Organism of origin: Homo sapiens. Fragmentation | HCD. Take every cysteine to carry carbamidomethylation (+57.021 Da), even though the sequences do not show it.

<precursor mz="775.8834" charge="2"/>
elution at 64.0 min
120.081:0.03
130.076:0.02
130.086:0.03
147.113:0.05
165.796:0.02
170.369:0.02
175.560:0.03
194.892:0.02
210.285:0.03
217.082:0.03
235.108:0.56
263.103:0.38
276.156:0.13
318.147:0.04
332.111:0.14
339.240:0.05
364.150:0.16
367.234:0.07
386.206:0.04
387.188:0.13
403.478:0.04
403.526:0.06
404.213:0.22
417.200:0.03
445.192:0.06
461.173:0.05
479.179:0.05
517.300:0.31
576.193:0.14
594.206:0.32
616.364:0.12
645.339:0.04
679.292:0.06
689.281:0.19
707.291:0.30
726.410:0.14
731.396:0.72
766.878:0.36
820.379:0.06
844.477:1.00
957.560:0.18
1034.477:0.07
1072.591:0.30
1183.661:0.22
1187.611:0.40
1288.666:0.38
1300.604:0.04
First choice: DFTDDIIDVIQEK, secure
PTMs: none | Calculated mass: 1549.7512 Da | Precursor error: +0.7 ppm | Explained intensity: 89% | Bonds covered: 11 of 12 | Protein: Density-regulated protein (DENR, O43583) | Protein positions: 169-181 | Protein's organism: Homo sapiens | Measured neutral mass: 1549.752 Da | Order taken from the database: D1-F2
Ion assignments: 120.081 (imm(F)) | 130.086 (y1-NH3) | 147.113 (y1) | 217.082 (TD internal) | 235.108 (a2) | 263.103 (b2) | 276.156 (y2) | 332.111 (TDD internal) | 364.150 (b3) | 386.206 (y3-H2O) | 387.188 (y3-NH3) | 404.213 (y3) | 445.192 (TDDI internal) | 461.173 (b4-H2O) | 479.179 (b4) | 517.300 (y4) | 576.193 (b5-H2O) | 594.206 (b5) | 616.364 (y5) | 679.292 (a6) | 689.281 (b6-H2O) | 707.291 (b6) | 731.396 (y6) | 766.878 (p-H2O 2+) | 820.379 (b7) | 844.477 (y7) | 957.560 (y8) | 1034.477 (b9) | 1072.591 (y9) | 1187.611 (y10) | 1288.666 (y11)